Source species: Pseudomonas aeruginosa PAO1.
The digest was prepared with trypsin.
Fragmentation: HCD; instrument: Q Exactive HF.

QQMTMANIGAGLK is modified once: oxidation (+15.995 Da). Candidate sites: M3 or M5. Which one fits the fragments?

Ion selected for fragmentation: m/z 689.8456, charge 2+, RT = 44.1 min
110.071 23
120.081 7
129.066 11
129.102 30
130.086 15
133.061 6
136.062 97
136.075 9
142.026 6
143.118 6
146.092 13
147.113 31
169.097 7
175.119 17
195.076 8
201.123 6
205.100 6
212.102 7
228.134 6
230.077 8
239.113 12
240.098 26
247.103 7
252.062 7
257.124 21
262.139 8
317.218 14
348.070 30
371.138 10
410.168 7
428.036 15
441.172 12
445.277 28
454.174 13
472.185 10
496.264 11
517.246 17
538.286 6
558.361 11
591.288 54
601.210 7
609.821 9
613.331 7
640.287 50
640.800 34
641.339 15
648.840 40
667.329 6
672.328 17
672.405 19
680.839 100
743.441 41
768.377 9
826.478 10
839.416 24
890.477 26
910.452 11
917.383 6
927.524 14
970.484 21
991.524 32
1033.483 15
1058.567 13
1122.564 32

Ion(s) y10++ at 496.264, y9 at 890.477 and y10 at 991.524: match for M5, no match for M3. The site is M5: QQMTM[+15.9949]ANIGAGLK.

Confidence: 99%
Peaks accounted for: 680.839: prec-H2O++ | 743.441: y8 | 991.524: y10 | 1122.564: y11 | 147.113: y1 | 129.102: y1-H2O | 445.277: y5 | 890.477: y9 | 240.098: b2-NH3 | 257.124: b2 | 672.405: y7 | 130.086: y1-NH3 | 317.218: y3 | 927.524: y10-CH4SO | 1058.567: y11-CH4SO | 239.113: b2-H2O | 496.264: y10++ | 558.361: y6 | 472.185: b4-NH3 | 371.138: b3-NH3 | 826.478: y9-CH4SO | 917.383: b8-NH3